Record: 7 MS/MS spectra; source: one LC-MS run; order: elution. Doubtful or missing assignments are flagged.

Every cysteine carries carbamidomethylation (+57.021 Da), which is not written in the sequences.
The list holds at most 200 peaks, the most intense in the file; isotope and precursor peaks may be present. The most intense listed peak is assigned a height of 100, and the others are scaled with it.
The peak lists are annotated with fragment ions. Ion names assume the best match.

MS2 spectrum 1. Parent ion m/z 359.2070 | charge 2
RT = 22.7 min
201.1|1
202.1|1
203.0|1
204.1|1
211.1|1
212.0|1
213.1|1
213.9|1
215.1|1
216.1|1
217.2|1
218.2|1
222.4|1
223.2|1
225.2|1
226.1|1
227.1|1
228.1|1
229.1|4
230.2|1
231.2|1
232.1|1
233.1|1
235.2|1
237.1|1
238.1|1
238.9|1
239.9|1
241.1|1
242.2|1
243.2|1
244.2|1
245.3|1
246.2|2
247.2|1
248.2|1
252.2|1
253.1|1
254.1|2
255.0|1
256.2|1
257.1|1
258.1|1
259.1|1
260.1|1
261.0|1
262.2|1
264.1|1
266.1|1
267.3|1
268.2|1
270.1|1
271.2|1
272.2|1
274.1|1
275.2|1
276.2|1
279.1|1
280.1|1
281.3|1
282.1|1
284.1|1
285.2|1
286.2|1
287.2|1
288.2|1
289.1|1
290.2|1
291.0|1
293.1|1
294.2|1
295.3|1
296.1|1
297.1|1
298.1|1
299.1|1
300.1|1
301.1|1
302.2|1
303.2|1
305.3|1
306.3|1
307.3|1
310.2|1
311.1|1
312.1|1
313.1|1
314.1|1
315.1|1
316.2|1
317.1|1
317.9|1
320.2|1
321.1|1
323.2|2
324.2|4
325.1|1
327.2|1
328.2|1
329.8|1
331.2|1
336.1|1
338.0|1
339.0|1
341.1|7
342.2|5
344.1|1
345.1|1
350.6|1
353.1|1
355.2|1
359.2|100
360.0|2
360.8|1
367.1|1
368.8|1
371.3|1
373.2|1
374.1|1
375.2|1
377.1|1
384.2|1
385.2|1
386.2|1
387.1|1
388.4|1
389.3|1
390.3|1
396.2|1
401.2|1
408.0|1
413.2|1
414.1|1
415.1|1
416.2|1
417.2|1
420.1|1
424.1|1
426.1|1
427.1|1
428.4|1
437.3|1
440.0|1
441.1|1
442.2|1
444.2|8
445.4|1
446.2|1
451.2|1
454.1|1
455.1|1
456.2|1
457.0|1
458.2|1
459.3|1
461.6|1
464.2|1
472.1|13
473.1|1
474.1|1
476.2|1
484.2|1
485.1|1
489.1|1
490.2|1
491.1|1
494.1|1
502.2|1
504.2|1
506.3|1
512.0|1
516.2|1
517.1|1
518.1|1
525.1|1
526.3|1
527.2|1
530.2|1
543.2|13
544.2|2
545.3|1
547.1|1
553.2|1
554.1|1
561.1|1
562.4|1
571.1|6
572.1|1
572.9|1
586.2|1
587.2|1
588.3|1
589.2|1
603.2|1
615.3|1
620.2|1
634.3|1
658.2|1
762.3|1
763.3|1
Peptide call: no confident match

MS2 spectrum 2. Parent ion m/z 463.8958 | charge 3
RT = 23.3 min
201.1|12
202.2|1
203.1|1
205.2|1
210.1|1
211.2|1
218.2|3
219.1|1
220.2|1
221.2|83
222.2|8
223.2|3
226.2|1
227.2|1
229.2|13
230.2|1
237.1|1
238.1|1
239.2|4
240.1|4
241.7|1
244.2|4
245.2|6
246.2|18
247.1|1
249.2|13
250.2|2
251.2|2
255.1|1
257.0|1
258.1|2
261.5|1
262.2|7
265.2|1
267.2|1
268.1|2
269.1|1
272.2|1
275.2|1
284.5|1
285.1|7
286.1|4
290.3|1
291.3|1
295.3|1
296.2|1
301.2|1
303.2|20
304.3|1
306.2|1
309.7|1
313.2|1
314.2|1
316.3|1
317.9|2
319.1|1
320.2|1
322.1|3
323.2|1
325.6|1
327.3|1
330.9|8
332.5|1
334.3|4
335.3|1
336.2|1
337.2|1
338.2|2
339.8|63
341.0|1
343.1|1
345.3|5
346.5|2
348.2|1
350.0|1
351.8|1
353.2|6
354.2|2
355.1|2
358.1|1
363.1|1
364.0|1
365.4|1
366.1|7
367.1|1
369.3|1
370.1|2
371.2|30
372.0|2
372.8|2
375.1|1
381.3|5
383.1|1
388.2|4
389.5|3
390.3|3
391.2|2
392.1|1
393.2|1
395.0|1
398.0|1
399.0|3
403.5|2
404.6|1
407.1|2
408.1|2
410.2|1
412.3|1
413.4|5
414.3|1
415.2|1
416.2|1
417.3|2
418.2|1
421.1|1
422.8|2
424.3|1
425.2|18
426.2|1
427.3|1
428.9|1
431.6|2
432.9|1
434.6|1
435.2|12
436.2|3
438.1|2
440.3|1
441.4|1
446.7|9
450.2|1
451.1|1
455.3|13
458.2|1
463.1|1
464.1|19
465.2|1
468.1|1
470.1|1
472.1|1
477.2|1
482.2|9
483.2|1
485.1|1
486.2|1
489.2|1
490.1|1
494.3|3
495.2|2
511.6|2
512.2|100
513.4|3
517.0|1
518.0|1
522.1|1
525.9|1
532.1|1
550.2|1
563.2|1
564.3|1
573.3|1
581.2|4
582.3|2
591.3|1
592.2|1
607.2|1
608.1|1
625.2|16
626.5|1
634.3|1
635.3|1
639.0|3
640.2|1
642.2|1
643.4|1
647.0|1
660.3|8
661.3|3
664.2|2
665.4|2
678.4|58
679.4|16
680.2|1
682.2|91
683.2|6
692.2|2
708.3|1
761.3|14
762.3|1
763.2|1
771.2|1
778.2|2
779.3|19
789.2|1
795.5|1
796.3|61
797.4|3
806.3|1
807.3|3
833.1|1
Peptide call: no confident match

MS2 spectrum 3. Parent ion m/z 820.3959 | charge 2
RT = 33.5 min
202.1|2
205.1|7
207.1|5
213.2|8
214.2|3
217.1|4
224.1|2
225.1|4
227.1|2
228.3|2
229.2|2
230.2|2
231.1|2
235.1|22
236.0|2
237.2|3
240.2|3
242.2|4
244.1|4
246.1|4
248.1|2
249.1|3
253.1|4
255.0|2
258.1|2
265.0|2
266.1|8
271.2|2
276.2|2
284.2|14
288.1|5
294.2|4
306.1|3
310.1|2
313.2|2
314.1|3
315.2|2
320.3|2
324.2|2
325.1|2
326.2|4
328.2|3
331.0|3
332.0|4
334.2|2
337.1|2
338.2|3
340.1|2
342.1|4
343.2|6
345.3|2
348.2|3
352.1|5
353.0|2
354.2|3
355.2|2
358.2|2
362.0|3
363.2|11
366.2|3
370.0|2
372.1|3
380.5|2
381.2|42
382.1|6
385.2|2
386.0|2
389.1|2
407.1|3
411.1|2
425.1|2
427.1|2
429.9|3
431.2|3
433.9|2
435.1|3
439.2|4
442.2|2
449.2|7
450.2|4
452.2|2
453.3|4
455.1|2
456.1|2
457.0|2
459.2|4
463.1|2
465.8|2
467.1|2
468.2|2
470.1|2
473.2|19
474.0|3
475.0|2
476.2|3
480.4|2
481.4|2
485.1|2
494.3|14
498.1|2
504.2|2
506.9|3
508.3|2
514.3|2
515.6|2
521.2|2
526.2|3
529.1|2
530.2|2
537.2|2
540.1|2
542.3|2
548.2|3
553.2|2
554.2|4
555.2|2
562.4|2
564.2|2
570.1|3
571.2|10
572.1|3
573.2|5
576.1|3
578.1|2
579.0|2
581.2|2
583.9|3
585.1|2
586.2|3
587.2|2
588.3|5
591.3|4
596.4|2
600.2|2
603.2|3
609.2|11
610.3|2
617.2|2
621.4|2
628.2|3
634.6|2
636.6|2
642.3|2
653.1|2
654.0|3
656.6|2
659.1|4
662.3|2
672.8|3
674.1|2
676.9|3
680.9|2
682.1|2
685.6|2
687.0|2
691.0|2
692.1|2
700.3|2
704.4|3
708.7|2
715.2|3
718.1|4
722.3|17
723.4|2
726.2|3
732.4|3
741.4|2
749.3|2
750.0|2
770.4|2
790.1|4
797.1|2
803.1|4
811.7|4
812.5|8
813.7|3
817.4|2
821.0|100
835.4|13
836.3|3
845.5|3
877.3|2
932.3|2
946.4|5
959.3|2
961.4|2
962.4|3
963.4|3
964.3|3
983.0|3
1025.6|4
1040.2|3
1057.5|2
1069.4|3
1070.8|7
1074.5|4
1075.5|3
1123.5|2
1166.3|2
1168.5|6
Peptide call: no reliable match

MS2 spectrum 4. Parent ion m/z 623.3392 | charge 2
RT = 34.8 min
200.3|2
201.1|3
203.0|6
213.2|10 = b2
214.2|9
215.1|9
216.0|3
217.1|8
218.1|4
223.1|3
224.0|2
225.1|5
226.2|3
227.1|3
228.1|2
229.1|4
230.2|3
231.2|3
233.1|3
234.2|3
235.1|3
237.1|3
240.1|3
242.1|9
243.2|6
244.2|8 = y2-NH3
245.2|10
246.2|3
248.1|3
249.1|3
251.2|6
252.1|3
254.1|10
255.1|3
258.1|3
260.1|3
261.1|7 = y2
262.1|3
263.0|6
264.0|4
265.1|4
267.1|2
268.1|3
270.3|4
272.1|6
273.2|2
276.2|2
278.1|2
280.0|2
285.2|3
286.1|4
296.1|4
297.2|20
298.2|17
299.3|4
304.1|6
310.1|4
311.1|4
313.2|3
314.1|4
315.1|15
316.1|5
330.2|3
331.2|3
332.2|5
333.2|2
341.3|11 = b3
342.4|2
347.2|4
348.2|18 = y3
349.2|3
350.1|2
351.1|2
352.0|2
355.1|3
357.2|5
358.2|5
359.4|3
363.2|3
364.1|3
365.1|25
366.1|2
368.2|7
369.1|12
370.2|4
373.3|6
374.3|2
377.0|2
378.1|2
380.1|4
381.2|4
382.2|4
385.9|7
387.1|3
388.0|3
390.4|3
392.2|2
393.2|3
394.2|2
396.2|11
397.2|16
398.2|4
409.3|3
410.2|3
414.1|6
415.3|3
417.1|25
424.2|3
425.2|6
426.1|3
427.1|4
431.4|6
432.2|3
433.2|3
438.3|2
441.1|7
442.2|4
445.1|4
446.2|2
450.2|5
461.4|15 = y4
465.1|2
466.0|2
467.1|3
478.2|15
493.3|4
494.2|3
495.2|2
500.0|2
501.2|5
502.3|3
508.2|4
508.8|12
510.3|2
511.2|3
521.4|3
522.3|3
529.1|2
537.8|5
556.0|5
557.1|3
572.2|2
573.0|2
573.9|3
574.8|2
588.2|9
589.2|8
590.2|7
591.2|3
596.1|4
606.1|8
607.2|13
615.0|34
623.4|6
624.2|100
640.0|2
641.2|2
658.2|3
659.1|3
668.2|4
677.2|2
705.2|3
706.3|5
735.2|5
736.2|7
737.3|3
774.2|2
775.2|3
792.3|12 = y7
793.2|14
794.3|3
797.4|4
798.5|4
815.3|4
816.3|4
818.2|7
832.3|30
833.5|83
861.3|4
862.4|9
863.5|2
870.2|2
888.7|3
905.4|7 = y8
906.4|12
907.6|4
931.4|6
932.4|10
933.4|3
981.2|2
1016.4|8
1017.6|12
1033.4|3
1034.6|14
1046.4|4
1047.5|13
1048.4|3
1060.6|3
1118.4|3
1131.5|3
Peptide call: VIQLSDELSNK - fair

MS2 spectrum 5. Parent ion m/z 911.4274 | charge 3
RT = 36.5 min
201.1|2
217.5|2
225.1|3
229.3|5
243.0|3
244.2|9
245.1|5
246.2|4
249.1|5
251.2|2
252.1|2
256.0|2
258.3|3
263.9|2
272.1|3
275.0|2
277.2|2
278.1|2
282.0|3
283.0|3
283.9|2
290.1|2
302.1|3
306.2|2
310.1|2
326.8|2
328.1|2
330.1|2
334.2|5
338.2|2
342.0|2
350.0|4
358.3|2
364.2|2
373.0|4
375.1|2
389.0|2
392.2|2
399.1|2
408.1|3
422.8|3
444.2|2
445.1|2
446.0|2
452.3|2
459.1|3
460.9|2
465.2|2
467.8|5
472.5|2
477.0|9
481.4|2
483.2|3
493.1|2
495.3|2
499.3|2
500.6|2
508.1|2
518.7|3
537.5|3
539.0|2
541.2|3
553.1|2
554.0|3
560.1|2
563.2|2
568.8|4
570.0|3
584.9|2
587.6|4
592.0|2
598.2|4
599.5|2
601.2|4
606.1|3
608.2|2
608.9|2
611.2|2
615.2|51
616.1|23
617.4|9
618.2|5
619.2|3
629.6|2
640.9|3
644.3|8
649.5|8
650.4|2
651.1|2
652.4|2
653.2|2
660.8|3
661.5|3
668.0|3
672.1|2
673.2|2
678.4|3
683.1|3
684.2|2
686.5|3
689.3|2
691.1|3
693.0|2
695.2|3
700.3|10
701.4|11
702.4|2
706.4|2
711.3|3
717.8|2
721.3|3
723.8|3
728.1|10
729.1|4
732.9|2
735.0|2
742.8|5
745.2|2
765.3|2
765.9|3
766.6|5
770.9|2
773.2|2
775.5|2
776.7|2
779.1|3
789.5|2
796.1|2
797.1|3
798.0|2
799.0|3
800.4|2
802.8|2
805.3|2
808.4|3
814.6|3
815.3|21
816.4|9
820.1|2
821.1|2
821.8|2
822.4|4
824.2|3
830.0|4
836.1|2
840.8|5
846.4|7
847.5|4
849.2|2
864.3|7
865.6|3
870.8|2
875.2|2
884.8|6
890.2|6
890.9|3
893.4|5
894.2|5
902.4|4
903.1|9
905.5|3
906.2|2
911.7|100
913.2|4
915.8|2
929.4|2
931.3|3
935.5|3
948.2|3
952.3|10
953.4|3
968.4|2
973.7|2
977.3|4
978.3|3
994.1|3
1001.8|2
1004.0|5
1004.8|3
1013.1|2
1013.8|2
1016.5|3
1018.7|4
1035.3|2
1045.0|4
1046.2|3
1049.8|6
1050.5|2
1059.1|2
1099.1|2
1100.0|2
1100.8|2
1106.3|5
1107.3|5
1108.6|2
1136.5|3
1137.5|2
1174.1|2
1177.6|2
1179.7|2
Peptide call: not identified

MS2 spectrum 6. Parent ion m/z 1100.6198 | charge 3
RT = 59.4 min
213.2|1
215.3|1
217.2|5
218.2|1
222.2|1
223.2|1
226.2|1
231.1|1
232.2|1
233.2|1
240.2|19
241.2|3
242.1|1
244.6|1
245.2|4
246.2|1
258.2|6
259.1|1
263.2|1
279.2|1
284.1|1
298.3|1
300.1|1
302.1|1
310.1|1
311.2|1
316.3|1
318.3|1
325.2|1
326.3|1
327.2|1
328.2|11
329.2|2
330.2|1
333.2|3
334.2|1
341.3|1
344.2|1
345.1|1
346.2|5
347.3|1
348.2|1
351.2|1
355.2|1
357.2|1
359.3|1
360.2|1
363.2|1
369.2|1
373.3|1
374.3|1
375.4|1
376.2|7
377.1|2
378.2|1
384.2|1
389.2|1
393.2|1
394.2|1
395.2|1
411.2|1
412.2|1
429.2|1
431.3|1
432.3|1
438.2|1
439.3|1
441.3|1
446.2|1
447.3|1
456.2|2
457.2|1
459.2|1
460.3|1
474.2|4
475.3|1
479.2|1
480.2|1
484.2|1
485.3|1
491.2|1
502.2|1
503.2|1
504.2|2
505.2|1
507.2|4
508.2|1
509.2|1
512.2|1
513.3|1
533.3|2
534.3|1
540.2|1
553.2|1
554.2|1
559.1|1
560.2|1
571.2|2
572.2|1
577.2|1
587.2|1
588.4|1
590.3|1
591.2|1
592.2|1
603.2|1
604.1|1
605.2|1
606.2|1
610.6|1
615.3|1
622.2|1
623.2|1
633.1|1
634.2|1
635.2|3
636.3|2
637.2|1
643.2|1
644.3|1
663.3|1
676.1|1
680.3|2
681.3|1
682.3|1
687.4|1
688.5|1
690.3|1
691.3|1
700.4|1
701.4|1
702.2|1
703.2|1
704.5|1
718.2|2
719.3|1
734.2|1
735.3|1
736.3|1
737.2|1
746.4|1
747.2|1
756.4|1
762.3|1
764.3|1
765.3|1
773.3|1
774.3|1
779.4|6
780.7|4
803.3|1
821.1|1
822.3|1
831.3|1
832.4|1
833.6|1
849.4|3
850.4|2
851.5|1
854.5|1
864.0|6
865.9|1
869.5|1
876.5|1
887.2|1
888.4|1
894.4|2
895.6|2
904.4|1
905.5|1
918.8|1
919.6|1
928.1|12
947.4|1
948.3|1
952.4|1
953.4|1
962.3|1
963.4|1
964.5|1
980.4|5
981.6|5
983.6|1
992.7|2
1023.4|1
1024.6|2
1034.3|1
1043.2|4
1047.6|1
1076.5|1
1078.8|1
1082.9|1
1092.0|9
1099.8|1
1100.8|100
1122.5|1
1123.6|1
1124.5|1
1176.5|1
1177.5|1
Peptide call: unknown

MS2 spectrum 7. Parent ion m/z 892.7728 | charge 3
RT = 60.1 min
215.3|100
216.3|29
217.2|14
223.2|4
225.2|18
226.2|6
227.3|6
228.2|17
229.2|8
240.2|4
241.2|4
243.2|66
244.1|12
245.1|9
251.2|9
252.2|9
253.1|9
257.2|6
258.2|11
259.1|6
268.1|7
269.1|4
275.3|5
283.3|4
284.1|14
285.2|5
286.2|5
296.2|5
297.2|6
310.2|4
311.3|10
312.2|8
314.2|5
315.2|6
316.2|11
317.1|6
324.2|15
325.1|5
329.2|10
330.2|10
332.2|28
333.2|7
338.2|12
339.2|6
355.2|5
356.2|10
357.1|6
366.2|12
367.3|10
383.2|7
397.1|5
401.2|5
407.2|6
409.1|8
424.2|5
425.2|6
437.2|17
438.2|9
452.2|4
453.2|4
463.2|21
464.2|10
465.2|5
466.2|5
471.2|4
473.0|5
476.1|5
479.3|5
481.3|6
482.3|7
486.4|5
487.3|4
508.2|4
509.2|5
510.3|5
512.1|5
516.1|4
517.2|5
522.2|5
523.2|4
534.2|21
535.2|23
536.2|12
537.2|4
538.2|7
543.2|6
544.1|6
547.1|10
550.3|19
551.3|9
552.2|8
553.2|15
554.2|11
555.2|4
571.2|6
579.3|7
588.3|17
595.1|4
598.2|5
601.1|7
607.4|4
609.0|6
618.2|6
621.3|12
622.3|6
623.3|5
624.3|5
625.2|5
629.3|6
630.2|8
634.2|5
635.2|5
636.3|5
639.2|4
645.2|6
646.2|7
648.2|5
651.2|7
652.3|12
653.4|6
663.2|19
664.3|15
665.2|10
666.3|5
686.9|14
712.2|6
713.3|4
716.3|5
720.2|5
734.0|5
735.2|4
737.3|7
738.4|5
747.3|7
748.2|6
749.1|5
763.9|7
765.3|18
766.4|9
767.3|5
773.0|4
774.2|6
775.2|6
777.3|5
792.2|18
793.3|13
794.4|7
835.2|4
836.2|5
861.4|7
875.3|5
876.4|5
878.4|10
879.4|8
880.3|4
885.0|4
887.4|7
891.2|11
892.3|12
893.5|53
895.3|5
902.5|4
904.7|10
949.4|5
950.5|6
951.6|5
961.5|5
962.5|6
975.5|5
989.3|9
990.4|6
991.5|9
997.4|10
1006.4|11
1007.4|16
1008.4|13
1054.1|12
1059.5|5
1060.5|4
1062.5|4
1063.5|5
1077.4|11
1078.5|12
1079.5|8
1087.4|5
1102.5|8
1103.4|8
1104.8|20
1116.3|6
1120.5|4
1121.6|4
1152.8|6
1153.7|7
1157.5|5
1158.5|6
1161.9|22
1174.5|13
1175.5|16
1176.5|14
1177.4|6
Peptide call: no peptide assigned

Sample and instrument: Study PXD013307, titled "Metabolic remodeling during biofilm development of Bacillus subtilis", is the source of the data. The sample analysed here came from Bacillus subtilis subsp. subtilis NCIB 3610 = ATCC 6051 = DSM 10. Protease: trypsin. Fragmentation method: HCD. Fragment masses are of low resolution, good to about 0.5 m/z.